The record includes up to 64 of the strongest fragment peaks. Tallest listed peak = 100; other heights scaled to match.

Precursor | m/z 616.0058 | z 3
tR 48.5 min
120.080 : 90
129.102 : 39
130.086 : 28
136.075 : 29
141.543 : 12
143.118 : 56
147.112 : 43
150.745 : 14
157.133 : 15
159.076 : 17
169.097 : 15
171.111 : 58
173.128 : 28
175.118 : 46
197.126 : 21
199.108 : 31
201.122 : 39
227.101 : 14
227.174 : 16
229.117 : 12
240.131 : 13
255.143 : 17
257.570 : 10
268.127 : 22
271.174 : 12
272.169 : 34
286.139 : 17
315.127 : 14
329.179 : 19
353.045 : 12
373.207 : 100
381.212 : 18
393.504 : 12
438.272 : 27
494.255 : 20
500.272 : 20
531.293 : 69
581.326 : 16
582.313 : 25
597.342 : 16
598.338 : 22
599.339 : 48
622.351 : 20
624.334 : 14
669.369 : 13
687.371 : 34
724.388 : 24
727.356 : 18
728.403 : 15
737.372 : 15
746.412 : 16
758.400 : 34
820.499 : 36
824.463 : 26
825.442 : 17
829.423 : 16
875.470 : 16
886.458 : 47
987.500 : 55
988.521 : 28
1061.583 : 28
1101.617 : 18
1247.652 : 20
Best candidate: TPSLTVFLTGAAAKDPEK (high, 99%)
PTMs: none
Molecular formula: C83H136N20O27
Share of listed intensity explained: 56%
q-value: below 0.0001
Protein match: DNA-directed RNA polymerase II subunit RPB1 (ama-1, P16356)
Location: 1130-1147
Fragment annotation: 147.112 y(1), 373.207 y(3), 687.371 y(6), 758.400 y(7), 886.458 y(9), 987.500 y(10), 494.255 y(10)^2, 1247.652 y(12), 624.334 y(12)^2, 724.388 y(14)^2, 824.463 y(16)^2, 199.108 b(2), 286.139 b(3), 500.272 b(5), 599.339 b(6), 746.412 b(7), 129.102 y(1)-18, 130.086 y(1)-17, 669.369 y(6)-18, 268.127 b(3)-18, 381.212 b(4)-18, 581.326 b(6)-18, 728.403 b(7)-18, 171.111 a(2), 159.076 internal-TG, 173.128 internal-SL-28, 201.122 internal-SL, 227.101 internal-PE, 271.174 internal-AAK, 120.080 F immonium

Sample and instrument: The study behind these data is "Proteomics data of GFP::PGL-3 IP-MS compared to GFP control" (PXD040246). Source organism: Caenorhabditis elegans. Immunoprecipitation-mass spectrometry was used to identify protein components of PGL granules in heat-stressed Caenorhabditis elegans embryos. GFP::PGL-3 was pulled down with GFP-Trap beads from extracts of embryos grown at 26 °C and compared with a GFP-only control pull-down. Recorded for this sample: material: embryos; treatment: heat stress (26 °C); extract: GFP-Trap immunoprecipitation. Digested with trypsin. The instrument in this experiment was Orbitrap Exploris 480; ions were fragmented by HCD.